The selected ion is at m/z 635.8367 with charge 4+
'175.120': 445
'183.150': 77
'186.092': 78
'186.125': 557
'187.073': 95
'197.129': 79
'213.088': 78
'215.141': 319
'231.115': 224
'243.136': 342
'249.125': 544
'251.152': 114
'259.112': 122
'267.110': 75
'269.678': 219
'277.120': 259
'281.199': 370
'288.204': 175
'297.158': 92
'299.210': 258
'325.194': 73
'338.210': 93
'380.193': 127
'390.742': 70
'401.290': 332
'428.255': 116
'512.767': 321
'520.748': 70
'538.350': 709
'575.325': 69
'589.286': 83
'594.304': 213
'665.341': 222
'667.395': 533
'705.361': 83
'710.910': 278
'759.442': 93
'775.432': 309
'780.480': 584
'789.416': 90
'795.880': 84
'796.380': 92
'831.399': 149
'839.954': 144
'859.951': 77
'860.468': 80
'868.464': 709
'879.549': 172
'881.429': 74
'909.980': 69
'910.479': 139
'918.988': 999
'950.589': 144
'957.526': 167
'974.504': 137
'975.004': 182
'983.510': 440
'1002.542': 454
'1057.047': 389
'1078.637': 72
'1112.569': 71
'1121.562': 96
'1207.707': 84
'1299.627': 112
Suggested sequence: GKLEFETGEEGREQAVLEHLLR (secure)
Mods: none
Chemical formula: C110H178N32O37
Calculated monoisotopic mass: 2539.3031 Da
Precursor mass error: +5.8 ppm
Share of listed intensity explained: 80%
Bond coverage: 18 of 21
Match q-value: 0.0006
Order taken from the database: G1-K2, G11-E13
Labelled peaks:
'175.120': 445 (y1)
'183.150': 77 (?)
'186.092': 78 (?)
'186.125': 557 (b2)
'187.073': 95 (int(GE))
'197.129': 79 (?)
'213.088': 78 (?)
'215.141': 319 (int(LE-CO))
'231.115': 224 (?)
'243.136': 342 (int(LE))
'249.125': 544 (int(EF-CO))
'251.152': 114 (int(HL))
'259.112': 122 (int(EF-H2O))
'267.110': 75 (int(EH))
'269.678': 219 (y4++)
'277.120': 259 (int(EF))
'281.199': 370 (b3-H2O)
'288.204': 175 (y2)
'297.158': 92 (?)
'299.210': 258 (b3)
'325.194': 73 (y5-H2O++)
'338.210': 93 (?)
'380.193': 127 (int(LEH))
'390.742': 70 (y6++)
'401.290': 332 (y3)
'428.255': 116 (b4)
'512.767': 321 (?)
'520.748': 70 (?)
'538.350': 709 (y4)
'575.325': 69 (b5)
'589.286': 83 (?)
'594.304': 213 (?)
'665.341': 222 (?)
'667.395': 533 (y5)
'705.361': 83 (?)
'710.910': 278 (y12++)
'759.442': 93 (?)
'775.432': 309 (y13++)
'780.480': 584 (y6)
'789.416': 90 (b21+++)
'795.880': 84 (b14++)
'796.380': 92 (b14++ 13C)
'831.399': 149 (b15++)
'839.954': 144 (y14++)
'859.951': 77 (y15-NH3++)
'860.468': 80 (?)
'868.464': 709 (y15++)
'879.549': 172 (y7)
'881.429': 74 (?)
'909.980': 69 (y16-H2O++)
'910.479': 139 (y16-NH3++)
'918.988': 999 (y16++)
'950.589': 144 (y8)
'957.526': 167 (?)
'974.504': 137 (y17-H2O++)
'975.004': 182 (y17-NH3++)
'983.510': 440 (y17++)
'1002.542': 454 (?)
'1057.047': 389 (y18++)
'1078.637': 72 (y9)
'1112.569': 71 (y19-H2O++)
'1121.562': 96 (y19++)
'1207.707': 84 (?)
'1299.627': 112 (?)

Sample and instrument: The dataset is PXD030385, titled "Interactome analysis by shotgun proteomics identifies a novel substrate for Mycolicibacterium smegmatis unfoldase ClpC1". Biological source: Mycolicibacterium smegmatis MC2 155. Recorded for this sample: strain: MC2155; treatment: anti-FLAG co-immunoprecipitation. Enzyme used for proteolysis: trypsin. These spectra were measured on Q Exactive.